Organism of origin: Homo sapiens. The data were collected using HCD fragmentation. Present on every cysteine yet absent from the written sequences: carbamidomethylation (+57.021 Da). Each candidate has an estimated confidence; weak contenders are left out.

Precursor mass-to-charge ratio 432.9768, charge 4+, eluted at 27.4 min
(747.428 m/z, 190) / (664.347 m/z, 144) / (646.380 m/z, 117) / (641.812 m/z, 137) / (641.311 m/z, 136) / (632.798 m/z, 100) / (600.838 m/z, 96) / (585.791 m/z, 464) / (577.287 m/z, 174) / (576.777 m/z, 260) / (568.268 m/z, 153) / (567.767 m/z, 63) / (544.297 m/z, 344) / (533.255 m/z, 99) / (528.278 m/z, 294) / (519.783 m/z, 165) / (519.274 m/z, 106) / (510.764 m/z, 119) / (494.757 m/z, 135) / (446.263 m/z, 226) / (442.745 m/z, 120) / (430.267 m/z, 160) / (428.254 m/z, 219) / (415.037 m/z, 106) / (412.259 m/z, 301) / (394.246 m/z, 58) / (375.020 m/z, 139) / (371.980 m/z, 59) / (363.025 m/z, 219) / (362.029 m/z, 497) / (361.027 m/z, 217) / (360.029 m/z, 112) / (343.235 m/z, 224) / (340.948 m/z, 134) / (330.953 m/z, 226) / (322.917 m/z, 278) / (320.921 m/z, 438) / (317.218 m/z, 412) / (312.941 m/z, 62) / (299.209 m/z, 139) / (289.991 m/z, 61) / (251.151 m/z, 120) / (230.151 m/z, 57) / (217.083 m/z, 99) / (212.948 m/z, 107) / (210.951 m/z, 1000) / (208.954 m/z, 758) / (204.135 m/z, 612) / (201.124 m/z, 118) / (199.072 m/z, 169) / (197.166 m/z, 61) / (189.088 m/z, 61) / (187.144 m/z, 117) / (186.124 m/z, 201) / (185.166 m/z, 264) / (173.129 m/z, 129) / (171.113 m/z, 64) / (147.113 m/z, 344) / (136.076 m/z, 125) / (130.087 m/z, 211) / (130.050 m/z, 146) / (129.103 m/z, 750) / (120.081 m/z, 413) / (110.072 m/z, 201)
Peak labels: 147.113 y1+, 204.135 y2+, 317.218 y3+, 446.263 y4+, 646.380 y6+, 747.428 y7+, 442.745 y8++, 528.278 y10++, 585.791 y11++, 230.151 b2+, 343.235 b3+, 430.267 b4+, 129.103 y1-H2O+, 130.087 y1-NH3+, 186.124 y2-H2O+, 299.209 y3-H2O+, 428.254 y4-H2O+, 519.274 y10-H2O++, 641.311 y12-H2O++, 412.259 b4-H2O+, 533.255 b10-H2O++, 110.072 immonium H, 641.812 y12-H2O++ 13C
First choice: KTISEDGNHTSLELGK
Match confidence: confident, 99%
Modified residues: none | Formula: C72H121N21O28 | Calculated monoisotopic mass: 1727.8690 Da | Error: +5.3 ppm | Protein's organism: Homo sapiens | Measured neutral mass: 1727.878 Da | Residues whose order the peaks leave open: K1-T2, G7-N8, S11-L12